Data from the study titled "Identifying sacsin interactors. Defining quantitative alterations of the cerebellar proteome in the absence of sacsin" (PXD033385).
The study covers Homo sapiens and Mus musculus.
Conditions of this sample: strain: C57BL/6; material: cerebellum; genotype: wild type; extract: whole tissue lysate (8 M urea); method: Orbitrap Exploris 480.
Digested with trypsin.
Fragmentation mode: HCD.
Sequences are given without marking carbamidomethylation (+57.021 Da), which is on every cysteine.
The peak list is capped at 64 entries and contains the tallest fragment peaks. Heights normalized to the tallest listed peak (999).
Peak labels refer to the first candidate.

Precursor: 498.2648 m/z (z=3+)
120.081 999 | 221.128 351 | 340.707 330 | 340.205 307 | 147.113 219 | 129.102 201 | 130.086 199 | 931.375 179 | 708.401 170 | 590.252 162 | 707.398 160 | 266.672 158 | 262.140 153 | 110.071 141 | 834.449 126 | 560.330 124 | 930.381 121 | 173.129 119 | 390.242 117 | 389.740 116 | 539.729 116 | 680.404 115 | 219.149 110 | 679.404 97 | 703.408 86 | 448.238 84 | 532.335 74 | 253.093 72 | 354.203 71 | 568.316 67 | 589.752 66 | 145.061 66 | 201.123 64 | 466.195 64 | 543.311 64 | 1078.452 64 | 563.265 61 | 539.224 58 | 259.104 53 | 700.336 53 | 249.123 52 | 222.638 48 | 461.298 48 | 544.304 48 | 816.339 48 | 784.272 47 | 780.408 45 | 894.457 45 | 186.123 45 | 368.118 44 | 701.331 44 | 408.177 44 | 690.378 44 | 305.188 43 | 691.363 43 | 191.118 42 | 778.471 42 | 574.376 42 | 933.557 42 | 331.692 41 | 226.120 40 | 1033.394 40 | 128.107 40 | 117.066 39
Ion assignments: a2 117.066, y1-H2O 129.102, y1-NH3 130.086, b2 145.061, y1 147.113, b3 259.104, y10^2+ 568.316, y6 703.408, y7 834.449
ID: SGNVTTVMETIGRK (confidence 90%)
Modified residues: none | Chemical formula: C61H109N19O22S | Theoretical neutral mass: 1491.7715 Da | Mass error: +0.7 ppm | Matched intensity: 15% | Bonds covered: 6 of 13 | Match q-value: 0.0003 | Taxon: Mus musculus | Measured neutral mass: 1491.773 Da
Looks chimeric with: KRGFAFVTFDDHDSVDK (4+), giving y2 262.140, y4 448.238, b5 560.330, y5 563.265, b6 707.398, y8 930.381